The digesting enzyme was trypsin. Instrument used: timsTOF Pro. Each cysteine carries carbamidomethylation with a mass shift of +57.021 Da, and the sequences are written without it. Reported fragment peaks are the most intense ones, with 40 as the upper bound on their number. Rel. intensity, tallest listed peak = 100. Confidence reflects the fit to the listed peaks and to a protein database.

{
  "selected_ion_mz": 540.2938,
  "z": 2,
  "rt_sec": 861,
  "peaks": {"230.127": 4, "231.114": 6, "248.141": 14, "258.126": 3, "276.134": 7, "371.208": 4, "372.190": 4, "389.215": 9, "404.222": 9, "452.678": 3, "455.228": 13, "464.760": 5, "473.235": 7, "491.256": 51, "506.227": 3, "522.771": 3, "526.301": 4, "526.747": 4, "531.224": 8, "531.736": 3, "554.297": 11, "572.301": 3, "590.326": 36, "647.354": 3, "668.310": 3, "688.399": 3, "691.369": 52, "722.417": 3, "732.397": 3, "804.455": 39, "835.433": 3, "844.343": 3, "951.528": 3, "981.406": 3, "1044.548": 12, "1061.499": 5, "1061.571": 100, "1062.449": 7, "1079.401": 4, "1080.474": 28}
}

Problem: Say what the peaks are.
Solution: 404.222: y4, 491.256: y5, 590.326: y6, 691.369: y7, 804.455: y8, 951.528: y9, 276.134: b2, 389.215: b3, 258.126: b2-H2O, 371.208: b3-H2O, 372.190: b3-NH3, 473.235: b4-NH3, 572.301: b5-NH3, 248.141: a2

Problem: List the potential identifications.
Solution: QFLTVSGATR
Assignment confidence: 99%

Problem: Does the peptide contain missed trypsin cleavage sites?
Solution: None.

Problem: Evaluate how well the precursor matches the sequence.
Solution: That is an error of -3.8 ppm, since the calculated m/z is 540.2958.